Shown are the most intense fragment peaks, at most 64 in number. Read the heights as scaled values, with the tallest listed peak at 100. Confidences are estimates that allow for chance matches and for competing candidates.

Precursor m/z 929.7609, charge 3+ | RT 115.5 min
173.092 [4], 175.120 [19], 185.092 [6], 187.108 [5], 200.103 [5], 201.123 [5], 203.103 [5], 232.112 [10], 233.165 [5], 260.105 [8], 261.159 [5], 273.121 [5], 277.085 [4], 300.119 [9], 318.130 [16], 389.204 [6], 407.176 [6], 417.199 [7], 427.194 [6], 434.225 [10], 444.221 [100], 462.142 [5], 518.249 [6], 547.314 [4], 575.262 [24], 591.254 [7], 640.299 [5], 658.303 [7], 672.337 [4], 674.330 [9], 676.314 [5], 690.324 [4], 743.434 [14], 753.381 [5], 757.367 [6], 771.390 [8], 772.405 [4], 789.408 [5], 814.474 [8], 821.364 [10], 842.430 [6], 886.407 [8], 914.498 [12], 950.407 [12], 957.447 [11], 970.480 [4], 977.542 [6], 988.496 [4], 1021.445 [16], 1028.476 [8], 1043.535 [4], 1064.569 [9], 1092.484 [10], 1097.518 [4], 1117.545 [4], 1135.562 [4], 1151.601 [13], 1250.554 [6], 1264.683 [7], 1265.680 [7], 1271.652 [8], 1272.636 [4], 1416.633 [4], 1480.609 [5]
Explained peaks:
444.221  y4
575.262  b6
175.120  y1
318.130  b3
1021.445  y9
950.407  y8
957.447  y9-CH4SO
821.364  y7
1092.484  y10
674.330  y6
300.119  b3-H2O
771.390  b8-H2O
886.407  y8-CH4SO
658.303  b7-H2O
417.199  b4
185.092  b2-H2O
842.430  b9-H2O
757.367  y7-CH4SO
427.194  y4-NH3
518.249  b5
389.204  a4
1250.554  y12
201.123  internal VT
676.314  b7
273.121  y2-NH3
789.408  b8
203.103  b2
200.103  internal AQ
1480.609  y14
173.092  internal TA
1117.545  b11-H2O
970.480  b10-H2O
988.496  b10
277.085  internal EM[Oxidation]
1135.562  b11
Proposed peptides:
1. TTDVTGTIAQFTADDGTAAEM[Oxidation]VMPGDR - likely
2. TTDVTGTIAQFTADDGTAAEMVM[Oxidation]PGDR - long shot
The doubt is over which residue is modified.
From protein: Elongation factor Tu, apicoplast (tufA, D2WLI9)
Location: 254-280
Observed mass: 2786.261 Da

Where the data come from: Cleaved with trypsin. Tandem mass spectra were obtained on Q Exactive.